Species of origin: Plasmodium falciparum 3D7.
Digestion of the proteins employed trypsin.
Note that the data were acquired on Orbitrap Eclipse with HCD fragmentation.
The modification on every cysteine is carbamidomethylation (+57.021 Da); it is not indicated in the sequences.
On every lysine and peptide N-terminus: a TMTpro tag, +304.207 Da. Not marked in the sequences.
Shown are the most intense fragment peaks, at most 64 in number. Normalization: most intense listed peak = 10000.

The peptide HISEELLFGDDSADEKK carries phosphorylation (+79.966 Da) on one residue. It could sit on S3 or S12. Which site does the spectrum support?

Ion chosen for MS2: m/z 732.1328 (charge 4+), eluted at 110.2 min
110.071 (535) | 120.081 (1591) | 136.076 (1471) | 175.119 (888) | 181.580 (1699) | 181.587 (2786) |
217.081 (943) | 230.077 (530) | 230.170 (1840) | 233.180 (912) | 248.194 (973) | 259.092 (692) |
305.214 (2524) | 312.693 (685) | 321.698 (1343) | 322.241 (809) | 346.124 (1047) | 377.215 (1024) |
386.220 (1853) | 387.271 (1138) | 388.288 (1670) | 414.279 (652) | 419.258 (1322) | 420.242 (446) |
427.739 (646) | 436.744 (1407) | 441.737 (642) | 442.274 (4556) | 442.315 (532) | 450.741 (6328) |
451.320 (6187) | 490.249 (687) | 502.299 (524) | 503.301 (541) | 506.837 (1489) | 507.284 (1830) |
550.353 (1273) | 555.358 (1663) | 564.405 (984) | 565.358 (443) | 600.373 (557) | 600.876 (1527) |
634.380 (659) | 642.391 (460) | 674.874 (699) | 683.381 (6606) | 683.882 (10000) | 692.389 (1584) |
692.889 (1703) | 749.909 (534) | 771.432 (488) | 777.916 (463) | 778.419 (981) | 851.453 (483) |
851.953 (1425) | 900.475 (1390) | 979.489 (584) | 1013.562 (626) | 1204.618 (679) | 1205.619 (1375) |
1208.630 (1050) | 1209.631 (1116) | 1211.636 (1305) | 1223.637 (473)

Placement on S12 fits b4 2+ at 386.220, b5 2+ at 450.741 and b6 2+ at 507.284; placement on S3 does not. HISEELLFGDDS(ph)ADEKK, modified at S12.

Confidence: firm
Assigned peaks:
450.741: b5 2+
451.320: y1
442.274: b1
305.214: tag ion
386.220: b4 2+
507.284: b6 2+
555.358: b2
120.081: Imm-F
506.837: y3 2+
900.475: b5
321.698: b3 2+
346.124: internal SEE
377.215: b4-H2O 2+
217.081: internal SE
259.092: internal EE
312.693: b3-H2O 2+
634.380: y6-H3PO4 2+
414.279: a1
441.737: b5-H2O 2+
1013.562: b6
110.071: Imm-H
442.315: y2 2+
771.432: b4
851.453: y10-H3PO4 2+
777.916: y9-H3PO4 2+
642.391: b3